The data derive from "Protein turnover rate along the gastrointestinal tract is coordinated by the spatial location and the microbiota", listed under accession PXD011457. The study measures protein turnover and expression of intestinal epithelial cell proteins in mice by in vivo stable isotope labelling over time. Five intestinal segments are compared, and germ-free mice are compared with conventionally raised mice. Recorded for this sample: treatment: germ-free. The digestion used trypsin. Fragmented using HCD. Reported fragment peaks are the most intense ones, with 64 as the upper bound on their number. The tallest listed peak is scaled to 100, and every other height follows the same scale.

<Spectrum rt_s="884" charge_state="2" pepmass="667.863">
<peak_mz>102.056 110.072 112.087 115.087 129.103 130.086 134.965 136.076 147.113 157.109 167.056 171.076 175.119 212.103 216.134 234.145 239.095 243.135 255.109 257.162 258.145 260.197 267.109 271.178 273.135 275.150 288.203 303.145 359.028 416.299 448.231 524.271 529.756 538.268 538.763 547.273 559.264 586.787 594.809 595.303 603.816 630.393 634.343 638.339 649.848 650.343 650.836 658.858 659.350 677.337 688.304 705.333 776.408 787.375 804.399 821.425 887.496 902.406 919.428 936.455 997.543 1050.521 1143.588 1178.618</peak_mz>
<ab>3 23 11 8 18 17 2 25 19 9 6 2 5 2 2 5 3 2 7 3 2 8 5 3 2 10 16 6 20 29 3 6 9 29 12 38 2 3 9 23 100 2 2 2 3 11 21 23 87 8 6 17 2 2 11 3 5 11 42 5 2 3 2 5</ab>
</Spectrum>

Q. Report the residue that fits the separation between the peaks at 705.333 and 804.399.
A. The step is 99.066; valine (V) has residue mass 99.068 and matches it.

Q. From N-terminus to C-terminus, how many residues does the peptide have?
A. Number of residues: 10.

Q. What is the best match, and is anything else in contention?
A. RYQQEVDRIK
How sure: near certain, 99%

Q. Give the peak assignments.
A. 147.11 = y(1), 260.20 = y(2), 416.30 = y(3), 630.39 = y(5), 887.50 = y(7), 1178.62 = y(9), 448.23 = b(3), 705.33 = b(5), 804.40 = b(6), 919.43 = b(7), 538.27 = b(8) 2+, 594.81 = b(9) 2+, 129.10 = y(1)-H2O, 130.09 = y(1)-NH3, 997.54 = y(8)-H2O, 303.15 = b(2)-NH3, 559.26 = b(4)-NH3, 688.30 = b(5)-NH3, 787.38 = b(6)-NH3, 902.41 = b(7)-NH3, 529.76 = b(8)-NH3 2+, 677.34 = a(5), 776.41 = a(6), 658.86 = precursor-H2O 2+, 659.35 = precursor-NH3 2+, 102.06 = imm. E, 112.09 = imm. R-NH3, 136.08 = imm. Y

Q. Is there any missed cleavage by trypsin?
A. The chain stayed uncut after R1 and R8, which makes 2.

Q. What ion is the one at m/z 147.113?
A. Peak m/z 147.113 -> y(1): the last residue (K), charge 1+.

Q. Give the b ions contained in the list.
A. b3, b5, b6, b7, b8 and b9.

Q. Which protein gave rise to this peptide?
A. Kinesin-1 heavy chain (Kif5b, Q61768), residues 894 to 903; it is shared, with other genes numbering 4.